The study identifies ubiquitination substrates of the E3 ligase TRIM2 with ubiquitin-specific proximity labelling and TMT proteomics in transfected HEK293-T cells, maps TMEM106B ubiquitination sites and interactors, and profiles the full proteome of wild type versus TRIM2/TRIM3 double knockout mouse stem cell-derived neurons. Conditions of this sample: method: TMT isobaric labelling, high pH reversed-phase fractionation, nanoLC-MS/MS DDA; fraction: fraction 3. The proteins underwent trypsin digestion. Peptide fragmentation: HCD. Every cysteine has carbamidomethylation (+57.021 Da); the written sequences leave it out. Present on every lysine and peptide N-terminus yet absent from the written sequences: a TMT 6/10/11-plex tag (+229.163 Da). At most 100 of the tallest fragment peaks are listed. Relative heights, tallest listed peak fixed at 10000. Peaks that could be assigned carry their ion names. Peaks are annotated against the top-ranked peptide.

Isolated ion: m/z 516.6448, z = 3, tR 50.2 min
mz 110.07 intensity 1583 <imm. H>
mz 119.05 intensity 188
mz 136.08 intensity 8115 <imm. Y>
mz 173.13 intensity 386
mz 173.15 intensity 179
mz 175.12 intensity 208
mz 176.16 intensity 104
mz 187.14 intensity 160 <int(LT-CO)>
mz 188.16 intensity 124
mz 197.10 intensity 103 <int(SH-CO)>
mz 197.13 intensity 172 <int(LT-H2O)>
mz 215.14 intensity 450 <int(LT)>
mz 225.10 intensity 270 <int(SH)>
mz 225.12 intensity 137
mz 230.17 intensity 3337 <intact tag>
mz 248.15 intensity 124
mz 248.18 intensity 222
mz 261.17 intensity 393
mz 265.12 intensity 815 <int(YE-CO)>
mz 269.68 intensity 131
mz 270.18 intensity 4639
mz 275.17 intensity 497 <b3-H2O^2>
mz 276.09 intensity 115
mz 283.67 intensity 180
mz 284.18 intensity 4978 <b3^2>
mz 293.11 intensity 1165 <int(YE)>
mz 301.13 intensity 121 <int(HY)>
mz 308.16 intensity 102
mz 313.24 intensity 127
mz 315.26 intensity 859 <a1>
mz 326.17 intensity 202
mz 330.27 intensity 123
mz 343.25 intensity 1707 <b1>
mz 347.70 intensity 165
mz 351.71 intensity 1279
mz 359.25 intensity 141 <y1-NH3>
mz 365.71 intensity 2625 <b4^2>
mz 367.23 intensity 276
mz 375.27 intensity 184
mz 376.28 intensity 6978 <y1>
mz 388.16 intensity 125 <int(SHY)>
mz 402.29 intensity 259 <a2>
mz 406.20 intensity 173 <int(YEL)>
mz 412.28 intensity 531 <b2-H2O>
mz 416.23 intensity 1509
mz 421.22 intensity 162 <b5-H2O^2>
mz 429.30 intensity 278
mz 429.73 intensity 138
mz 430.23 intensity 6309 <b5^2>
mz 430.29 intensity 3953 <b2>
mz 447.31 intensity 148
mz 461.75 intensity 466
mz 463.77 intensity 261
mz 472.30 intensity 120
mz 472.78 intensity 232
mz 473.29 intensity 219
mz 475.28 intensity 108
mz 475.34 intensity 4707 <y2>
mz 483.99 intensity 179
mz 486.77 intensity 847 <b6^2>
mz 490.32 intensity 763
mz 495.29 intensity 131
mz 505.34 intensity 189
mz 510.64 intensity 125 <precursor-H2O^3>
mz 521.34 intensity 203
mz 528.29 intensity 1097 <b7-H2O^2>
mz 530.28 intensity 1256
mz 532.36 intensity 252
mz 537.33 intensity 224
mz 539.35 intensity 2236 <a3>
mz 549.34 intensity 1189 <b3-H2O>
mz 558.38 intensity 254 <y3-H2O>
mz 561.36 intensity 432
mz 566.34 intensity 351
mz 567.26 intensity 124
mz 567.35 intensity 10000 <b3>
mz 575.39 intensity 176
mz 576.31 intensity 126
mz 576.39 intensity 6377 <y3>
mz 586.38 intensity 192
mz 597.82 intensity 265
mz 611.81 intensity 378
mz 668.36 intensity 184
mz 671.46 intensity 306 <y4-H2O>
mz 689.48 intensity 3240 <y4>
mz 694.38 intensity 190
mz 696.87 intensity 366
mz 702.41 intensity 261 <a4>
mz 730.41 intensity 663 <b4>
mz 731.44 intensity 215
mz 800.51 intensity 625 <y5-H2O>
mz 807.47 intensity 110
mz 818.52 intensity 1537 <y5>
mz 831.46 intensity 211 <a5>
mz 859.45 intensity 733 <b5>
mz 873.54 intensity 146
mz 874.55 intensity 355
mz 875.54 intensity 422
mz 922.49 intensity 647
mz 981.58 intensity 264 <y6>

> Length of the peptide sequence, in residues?
The peptide is 9 residues long.

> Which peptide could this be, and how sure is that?
#1 ISHYELTVK: 0.99

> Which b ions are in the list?
b1, b2, b3, b4, b5 and b6.